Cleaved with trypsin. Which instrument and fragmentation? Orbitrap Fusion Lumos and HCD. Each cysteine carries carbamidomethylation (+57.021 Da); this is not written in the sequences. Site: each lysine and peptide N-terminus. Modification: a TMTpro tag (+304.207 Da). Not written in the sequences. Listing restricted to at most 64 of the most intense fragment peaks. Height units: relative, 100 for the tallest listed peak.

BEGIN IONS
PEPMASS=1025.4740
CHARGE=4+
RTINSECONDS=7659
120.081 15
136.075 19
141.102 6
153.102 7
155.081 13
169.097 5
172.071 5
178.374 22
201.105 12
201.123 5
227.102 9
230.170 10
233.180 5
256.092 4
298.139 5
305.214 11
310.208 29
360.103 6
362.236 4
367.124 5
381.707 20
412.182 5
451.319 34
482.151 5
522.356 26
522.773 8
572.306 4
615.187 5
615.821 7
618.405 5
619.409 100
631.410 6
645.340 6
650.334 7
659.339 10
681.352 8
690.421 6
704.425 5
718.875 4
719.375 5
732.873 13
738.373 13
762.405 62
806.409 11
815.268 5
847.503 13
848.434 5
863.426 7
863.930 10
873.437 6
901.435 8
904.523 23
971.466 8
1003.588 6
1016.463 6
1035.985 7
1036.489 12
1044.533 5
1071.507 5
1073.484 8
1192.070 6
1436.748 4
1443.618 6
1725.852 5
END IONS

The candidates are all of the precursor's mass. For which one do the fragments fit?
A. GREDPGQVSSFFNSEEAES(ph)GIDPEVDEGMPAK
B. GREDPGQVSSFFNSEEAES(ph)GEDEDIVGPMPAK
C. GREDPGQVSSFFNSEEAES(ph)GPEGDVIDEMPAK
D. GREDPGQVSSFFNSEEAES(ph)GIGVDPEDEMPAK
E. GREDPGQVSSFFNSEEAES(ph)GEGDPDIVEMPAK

Option B.

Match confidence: 99%
Peak labels: 451.319 is y1 +K, 522.356 is y2 +A, 619.409 is y3 +P, 310.208 is y3(2+), 847.503 is y5 +PM, 904.523 is y6 +G, 1003.588 is y7 +V, 362.236 is b1 +G, 762.405 is b4 +RED, 381.707 is b4(2+), 1044.533 is b7 +PGQ, 522.773 is b7(2+), 572.306 is b8(2+) +V, 615.821 is b9(2+) +S, 659.339 is b10(2+) +S, 732.873 is b11(2+) +F, 806.409 is b12(2+) +F, 1725.852 is b13 +N, 863.426 is b13(2+), 971.466 is b15(2+) +SE, 1035.985 is b16(2+) +E, 1071.507 is b17(2+) +A, 650.334 is b10-H2O(2+), 141.102 is internal-PA-CO, 155.081 is internal-PG, 169.097 is internal-PA, 360.103 is internal-DED, 120.081 is immonium F, 305.214 is whole tag, 863.930 is b13(2+) 13C, 1036.489 is b16(2+) 13C